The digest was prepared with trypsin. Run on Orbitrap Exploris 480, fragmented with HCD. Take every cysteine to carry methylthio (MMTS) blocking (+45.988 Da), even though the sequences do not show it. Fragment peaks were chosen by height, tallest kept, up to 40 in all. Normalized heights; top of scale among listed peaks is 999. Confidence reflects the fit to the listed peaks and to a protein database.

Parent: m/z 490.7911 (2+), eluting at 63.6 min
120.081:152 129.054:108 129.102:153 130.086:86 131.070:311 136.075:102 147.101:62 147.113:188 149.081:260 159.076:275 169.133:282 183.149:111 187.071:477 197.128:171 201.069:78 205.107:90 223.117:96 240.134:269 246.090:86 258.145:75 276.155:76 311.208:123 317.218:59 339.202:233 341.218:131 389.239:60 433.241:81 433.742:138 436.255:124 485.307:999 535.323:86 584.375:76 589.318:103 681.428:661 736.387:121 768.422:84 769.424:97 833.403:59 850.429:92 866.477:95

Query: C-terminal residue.
Lysine, symbol K.

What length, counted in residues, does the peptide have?
It has 10 residues.

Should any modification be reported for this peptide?
No modification to report.

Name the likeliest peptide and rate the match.
DALPVPAAVK [99%]

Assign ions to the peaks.
ion	m/z
y1-H2O	129.102
y1-NH3	130.086
y1	147.113
a2	159.076
internal PV-CO	169.133
b2	187.071
internal PV	197.128
internal PAA	240.134
y3	317.218
internal VPAA	339.202
y7 2+	341.218
internal PVPAA	436.255
y5	485.307
internal PVPAAV	535.323
y6	584.375
y7	681.428

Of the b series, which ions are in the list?
b2.

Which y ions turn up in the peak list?
y1, y3, y5, y6 and y7.

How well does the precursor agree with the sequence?
Since the calculated m/z is 490.7924, the error works out to -2.6 ppm.